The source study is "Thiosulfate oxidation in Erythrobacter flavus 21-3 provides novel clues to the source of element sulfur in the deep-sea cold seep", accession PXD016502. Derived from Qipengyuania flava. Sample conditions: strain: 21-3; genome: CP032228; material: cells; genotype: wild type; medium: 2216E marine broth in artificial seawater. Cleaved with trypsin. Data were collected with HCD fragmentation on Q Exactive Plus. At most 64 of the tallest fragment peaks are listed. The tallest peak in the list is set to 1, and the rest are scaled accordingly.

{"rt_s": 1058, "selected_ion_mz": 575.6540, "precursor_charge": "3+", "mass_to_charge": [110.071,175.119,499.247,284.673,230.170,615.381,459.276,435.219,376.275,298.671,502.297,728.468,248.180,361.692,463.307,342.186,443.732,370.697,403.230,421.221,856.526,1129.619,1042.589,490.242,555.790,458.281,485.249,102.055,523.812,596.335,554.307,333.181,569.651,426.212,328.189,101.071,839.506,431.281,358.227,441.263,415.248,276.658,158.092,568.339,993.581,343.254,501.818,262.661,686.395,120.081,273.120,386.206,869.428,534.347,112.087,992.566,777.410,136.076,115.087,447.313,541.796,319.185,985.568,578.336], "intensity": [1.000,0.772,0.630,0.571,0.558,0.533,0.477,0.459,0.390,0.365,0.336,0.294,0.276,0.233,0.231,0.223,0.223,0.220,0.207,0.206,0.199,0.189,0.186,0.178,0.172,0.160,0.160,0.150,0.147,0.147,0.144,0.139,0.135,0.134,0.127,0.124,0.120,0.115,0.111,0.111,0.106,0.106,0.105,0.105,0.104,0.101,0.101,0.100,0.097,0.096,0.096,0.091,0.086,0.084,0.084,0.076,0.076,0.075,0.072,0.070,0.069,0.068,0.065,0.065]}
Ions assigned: {"175.119": "y1 +R", "403.230": "y3 +LD", "502.297": "y4 +V", "615.381": "y5 +L", "728.468": "y6 +L", "856.526": "y7 +Q", "985.568": "y8 +E", "1042.589": "y9 +G", "1129.619": "y10 +S", "358.227": "b2 +(+229.16)-AG", "459.276": "b3 +T", "596.335": "b4 +H", "298.671": "b4^2", "342.186": "b5^2 +S", "370.697": "b6^2 +G", "869.428": "b7 +E", "435.219": "b7^2", "499.247": "b8^2 +Q", "555.790": "b9^2 +L", "158.092": "y1-NH3", "273.120": "y2-NH3", "386.206": "y3-NH3", "839.506": "y7-NH3", "441.263": "b3-H2O", "333.181": "b5-H2O^2", "361.692": "b6-H2O^2", "426.212": "b7-H2O^2", "490.242": "b8-H2O^2", "431.281": "a3", "568.339": "a4", "569.651": "prec-H2O^3", "328.189": "internal VLD", "101.071": "immonium Q", "102.055": "immonium E", "110.071": "immonium H", "112.087": "immonium R-NH3", "230.170": "tag ion"}
Candidates:
1. (+229.16)-AGTHSGEQLLVLDR 99%
Molecular formula: C71[13C]4H126N21[15N]O24; Monoisotopic mass: 1723.9420 Da; Intensity explained: 70%; Bond coverage: 11 of 13; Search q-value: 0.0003; Precursor neutral mass: 1723.940 Da; Residues the ladder does not order: A1-G2, L12-D13